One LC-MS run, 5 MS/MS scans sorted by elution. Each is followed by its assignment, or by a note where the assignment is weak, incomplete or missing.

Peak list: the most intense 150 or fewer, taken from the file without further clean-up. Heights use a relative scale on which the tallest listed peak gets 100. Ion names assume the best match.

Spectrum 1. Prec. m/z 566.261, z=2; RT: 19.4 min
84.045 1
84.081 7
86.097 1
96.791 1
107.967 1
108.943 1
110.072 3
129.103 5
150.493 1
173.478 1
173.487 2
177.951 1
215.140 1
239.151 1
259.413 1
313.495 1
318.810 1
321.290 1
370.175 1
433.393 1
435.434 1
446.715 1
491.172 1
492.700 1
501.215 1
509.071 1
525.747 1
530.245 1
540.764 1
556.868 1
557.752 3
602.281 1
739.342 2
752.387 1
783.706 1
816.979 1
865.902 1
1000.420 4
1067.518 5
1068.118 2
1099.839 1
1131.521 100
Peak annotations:
530.245,y4
602.281,b5
739.342,b6
370.175,b6^2
1000.420,b8
215.140,y2-64
239.151,b2-18
557.752,p-17^2
84.045,Imm-E-18
84.081,Imm-K-17
86.097,Imm-L/I
110.072,Imm-H
Match: KQSEEHNM[+15.9949]L
Estimated probability: 0.55
Alternative assignments: something unlisted - 0.45
Neutral mass: 1130.507 Da

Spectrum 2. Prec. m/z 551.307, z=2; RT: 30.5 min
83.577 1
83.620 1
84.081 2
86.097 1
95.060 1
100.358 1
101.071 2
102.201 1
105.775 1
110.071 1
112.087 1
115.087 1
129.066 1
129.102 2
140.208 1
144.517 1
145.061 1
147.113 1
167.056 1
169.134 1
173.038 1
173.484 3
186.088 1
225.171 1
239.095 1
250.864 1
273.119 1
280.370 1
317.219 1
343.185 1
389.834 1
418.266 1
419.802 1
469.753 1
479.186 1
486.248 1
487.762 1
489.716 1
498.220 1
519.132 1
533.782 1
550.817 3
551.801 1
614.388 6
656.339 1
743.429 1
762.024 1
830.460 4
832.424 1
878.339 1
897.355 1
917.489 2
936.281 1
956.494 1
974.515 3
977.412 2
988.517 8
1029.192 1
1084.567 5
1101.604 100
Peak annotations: no assignments
Match: none found
Neutral mass: 1100.599 Da

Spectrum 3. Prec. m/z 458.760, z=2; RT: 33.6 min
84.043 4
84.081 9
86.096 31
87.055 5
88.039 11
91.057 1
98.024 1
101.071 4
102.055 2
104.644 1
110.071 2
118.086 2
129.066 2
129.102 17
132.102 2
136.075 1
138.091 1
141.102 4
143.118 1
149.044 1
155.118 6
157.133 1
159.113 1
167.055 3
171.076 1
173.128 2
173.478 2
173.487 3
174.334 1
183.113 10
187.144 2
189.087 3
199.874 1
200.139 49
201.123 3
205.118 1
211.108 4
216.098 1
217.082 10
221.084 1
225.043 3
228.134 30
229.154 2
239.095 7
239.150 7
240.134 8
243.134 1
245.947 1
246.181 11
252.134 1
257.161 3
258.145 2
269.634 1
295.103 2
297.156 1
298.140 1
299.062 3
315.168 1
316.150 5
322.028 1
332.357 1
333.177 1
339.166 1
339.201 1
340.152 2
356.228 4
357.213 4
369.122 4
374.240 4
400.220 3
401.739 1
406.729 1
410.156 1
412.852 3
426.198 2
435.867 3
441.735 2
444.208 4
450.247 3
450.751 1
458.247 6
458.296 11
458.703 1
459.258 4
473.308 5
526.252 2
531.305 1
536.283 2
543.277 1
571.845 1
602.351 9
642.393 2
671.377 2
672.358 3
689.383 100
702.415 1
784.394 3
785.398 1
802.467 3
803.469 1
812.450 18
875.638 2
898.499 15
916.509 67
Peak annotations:
118.086,y1
246.181,y2
374.240,y3
473.308,y4
602.351,y5
689.383,y6
802.467,y7
401.739,y7^2
228.134,b2
315.168,b3
444.208,b4
543.277,b5
400.220,b7^2
229.154,y2-17
356.228,y3-18
357.213,y3-17
671.377,y6-18
672.358,y6-17
211.108,b2-17
297.156,b3-18
298.140,b3-17
426.198,b4-18
526.252,b5-17
87.055,a1
200.139,a2
450.247,p-17^2
916.509,p
173.128,internal LS-28
183.113,internal LS-18
189.087,internal SE-28
201.123,internal LS
217.082,internal SE
257.161,internal QK
316.150,internal SEV
84.043,Imm-E-18
84.081,Imm-K-17
86.096,Imm-L/I
101.071,Imm-Q
102.055,Imm-E
450.751,p-17^2 isotope
803.469,y7 isotope
Match: NLSEVQKV
Estimated probability: 0.99
Modifications: none
Neutral mass: 915.505 Da

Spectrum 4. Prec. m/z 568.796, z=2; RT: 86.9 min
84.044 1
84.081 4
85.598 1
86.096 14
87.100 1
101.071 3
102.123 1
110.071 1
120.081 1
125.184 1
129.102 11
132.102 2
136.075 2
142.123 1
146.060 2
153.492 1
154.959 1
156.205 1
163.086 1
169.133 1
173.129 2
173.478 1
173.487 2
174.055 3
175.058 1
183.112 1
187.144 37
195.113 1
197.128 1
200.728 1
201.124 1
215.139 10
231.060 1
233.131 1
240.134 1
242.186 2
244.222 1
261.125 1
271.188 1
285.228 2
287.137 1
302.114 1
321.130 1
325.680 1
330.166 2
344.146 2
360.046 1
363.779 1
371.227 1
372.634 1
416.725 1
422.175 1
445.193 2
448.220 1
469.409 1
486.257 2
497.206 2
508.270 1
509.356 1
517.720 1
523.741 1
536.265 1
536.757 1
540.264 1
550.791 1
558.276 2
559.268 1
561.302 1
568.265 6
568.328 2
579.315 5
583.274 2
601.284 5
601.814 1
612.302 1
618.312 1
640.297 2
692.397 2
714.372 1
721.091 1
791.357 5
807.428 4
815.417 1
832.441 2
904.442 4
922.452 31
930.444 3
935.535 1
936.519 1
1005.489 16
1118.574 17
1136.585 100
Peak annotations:
132.102,y1
692.397,y6
807.428,y7
922.452,y8
215.139,b2
330.166,b3
445.193,b4
791.357,b7
904.442,b8
1005.489,b9
197.128,b2-18
187.144,a2
1136.585,p
231.060,internal DD
242.186,internal KL
344.146,internal IDD
84.081,Imm-K-17
86.096,Imm-L/I
87.100,Imm-L/I isotope
Match: TIDDMSKLTL
Estimated probability: 0.95
Modifications: none
Neutral mass: 1135.577 Da

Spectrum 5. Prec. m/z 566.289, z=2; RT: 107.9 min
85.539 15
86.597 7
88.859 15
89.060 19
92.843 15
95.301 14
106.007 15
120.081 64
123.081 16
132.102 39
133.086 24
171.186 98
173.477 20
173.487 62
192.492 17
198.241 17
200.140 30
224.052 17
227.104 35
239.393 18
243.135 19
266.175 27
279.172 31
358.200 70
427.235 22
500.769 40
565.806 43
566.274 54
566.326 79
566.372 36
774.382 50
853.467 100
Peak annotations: no assignments
Match: unassigned
Neutral mass: 1130.563 Da

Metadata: The sample is from Homo sapiens. Experimental condition: run type: fraction series; strain: SK-N-MC expressing HLA-A*02:01; material: cells; health: Ewing sarcoma; treatment: untreated; extract: HLA class I peptides (bb7.2 immunoprecipitation); fraction: 3. The workflow contained no protease digestion step. Acquisition was done on Orbitrap Fusion.